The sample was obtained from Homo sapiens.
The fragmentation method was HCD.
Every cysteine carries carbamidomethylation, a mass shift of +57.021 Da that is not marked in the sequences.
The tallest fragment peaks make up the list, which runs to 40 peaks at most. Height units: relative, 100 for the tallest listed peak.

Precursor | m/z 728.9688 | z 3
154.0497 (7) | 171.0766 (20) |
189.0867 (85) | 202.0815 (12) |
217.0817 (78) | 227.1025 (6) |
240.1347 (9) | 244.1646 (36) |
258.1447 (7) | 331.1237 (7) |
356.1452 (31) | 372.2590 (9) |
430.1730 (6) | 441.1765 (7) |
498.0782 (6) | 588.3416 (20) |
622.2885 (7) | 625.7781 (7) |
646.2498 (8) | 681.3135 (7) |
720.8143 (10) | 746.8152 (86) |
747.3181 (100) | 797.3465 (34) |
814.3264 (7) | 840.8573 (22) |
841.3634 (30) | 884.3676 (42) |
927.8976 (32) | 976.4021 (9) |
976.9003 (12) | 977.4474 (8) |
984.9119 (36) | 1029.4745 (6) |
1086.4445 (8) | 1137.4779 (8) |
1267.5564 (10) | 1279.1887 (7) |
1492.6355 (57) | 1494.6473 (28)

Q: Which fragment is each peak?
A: 244.1646 = y2, 372.2590 = y3, 588.3416 = y5, 977.4474 = y8, 1137.4779 = y9, 1492.6355 = y12, 746.8152 = y12++, 797.3465 = y13++, 840.8573 = y14++, 884.3676 = y15++, 927.8976 = y16++, 984.9119 = y17++, 217.0817 = b2, 331.1237 = b3, 976.4021 = y17-NH3++, 189.0867 = a2, 202.0815 = internal NS, 227.1025 = internal PE, 240.1347 = internal EK-H2O, 258.1447 = internal EK, 356.1452 = internal PEE, 747.3181 = y12++ isotope, 841.3634 = y14++ isotope, 976.9003 = y17-NH3++ isotope

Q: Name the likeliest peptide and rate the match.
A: SENSSSTPEECEEMSEKPK
Confidence: firm, 99%

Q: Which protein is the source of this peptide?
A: Nucleolar protein 56 (NOP56, O00567), residues 462 to 480.

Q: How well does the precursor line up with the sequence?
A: We calculate m/z 728.9684, so the error is +0.5 ppm.